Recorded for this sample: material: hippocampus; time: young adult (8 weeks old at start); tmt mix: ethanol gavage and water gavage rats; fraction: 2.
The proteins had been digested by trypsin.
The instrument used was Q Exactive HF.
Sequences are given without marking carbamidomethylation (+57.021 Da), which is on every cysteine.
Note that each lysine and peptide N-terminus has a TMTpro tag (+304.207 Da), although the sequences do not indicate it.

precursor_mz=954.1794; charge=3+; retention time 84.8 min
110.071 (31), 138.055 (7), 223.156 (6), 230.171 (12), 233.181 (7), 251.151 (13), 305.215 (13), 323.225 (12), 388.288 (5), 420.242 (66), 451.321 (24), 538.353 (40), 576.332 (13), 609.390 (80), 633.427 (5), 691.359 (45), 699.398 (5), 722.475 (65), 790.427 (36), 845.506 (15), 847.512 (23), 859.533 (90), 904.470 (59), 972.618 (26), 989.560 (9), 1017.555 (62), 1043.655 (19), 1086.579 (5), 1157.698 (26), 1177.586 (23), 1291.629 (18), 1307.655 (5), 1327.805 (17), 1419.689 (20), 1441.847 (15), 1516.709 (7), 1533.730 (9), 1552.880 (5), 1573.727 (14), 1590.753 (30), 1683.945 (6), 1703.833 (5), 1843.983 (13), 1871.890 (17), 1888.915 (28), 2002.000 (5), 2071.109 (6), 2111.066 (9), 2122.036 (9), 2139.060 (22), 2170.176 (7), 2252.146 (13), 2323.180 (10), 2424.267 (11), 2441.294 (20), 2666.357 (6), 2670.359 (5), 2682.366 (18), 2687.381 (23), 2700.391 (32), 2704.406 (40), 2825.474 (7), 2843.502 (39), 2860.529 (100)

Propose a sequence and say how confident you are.
N[Deamidated]GVDVNICNQNGLNALHLASK (prob. 0.99)

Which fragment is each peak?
[(110.071, "H immonium"), (223.156, "LH-CO internal"), (251.151, "LH internal"), (305.215, "intact tag"), (420.242, "b1"), (451.321, "y1"), (538.353, "y2"), (576.332, "b3"), (609.390, "y3"), (691.359, "b4"), (722.475, "y4"), (790.427, "b5"), (859.533, "y5"), (904.470, "b6"), (972.618, "y6"), (989.560, "a7"), (1017.555, "b7"), (1043.655, "y7"), (1157.698, "y8"), (1177.586, "b8"), (1291.629, "b9"), (1327.805, "y10"), (1419.689, "b10"), (1441.847, "y11"), (1516.709, "b11-NH3"), (1533.730, "b11"), (1552.880, "y12-NH3"), (1573.727, "b12-NH3"), (1590.753, "b12"), (1683.945, "y13"), (1703.833, "b13"), (1843.983, "y14"), (1871.890, "b15-NH3"), (1888.915, "b15"), (2002.000, "b16"), (2071.109, "y16"), (2111.066, "a17"), (2122.036, "b17-NH3"), (2139.060, "b17"), (2170.176, "y17"), (2252.146, "b18"), (2323.180, "b19"), (2424.267, "y20-NH3"), (2441.294, "y20"), (2860.529, "parent")]

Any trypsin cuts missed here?
No.

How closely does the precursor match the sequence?
m/z (calc) = 954.1792; error = +0.2 ppm.

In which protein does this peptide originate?
Ankyrin-3 (Ank3, O70511), residues 63 to 83; the same sequence is also encoded elsewhere (other genes: 1).

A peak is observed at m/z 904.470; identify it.
Ion: b6. m/z: 904.470. Corresponds to the first 6 residues (NGVDVN), charge 1+.